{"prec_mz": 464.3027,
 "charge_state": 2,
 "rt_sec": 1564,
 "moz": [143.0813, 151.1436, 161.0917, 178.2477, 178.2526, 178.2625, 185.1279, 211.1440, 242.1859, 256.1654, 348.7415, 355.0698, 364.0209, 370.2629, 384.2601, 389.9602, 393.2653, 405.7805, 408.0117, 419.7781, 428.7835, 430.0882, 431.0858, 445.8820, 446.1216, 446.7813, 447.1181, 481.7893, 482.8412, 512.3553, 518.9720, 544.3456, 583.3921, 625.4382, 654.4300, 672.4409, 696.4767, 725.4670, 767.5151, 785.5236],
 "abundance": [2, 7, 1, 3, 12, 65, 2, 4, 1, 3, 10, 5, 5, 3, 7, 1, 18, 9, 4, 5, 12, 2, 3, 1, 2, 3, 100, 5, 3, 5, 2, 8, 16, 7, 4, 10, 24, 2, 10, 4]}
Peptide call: AALKKALAAA
Probability correct: 99%
Alternative assignments: none
Modifications: none | Theoretical neutral mass: 926.5913 Da | Precursor mass error: -0.5 ppm | Share of listed intensity explained: 35% | Bonds covered: 9 of 9 | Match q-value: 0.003 | Observed mass: 926.591 Da
Annotated peaks: 161.0917 is y2 | 544.3456 is y6 | 672.4409 is y7 | 785.5236 is y8 | 393.2653 is y8²⁺ | 428.7835 is y9²⁺ | 143.0813 is b2 | 256.1654 is b3 | 384.2601 is b4 | 512.3553 is b5 | 583.3921 is b6 | 696.4767 is b7 | 348.7415 is b7²⁺ | 767.5151 is b8 | 419.7781 is b9²⁺

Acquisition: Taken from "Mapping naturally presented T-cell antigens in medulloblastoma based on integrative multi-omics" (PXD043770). Species of origin: Homo sapiens. Sample conditions: material: brain tumor tissue; clinical group: medulloblastoma; extract: HLA class I immunoprecipitation (W6/32). A protease was not used on the sample before the peptides were measured. Data were collected with CID fragmentation on Orbitrap Fusion Lumos.